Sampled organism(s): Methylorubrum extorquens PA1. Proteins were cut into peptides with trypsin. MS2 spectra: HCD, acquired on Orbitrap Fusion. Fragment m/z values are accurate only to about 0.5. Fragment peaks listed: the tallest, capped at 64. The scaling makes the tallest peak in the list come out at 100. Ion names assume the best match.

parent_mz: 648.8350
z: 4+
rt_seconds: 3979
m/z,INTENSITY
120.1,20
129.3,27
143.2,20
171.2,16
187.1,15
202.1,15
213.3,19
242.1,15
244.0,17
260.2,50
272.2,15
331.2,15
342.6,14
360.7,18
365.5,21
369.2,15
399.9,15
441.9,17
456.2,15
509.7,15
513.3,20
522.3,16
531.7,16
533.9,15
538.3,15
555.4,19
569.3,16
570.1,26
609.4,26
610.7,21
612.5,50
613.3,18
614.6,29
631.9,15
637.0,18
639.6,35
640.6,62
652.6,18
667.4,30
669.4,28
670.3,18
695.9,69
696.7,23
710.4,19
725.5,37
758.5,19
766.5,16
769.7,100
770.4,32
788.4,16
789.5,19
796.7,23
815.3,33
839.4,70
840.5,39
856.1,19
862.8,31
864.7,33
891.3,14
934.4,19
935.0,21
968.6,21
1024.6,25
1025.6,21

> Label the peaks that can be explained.
120.1  imm F
242.1  y2-H2O
244.0  b2
260.2  y2
456.2  b4
538.3  y4
555.4  b5
609.4  y5
612.5  b6
613.3  b6 isotope
667.4  y11²⁺
695.9  y12²⁺
710.4  y6
725.5  b7
769.7  y13²⁺
862.8  y15²⁺
891.3  y16²⁺
934.4  y17²⁺

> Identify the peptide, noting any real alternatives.
DKVIVGISGGEFGVQC[Carbamidomethyl]HVTAYDLK (0.99)

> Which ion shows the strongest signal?
For m/z 769.7, the assignment is y13²⁺: the last 13 residues (FGVQCHVTAYDLK), charge 2+.

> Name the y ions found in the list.
y2, y4, y5, y6, y11, y12, y13, y15, y16 and y17.

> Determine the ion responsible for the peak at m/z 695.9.
m/z 695.9 is assigned as y12²⁺, that is, the last 12 residues (GVQCHVTAYDLK), charge 2+.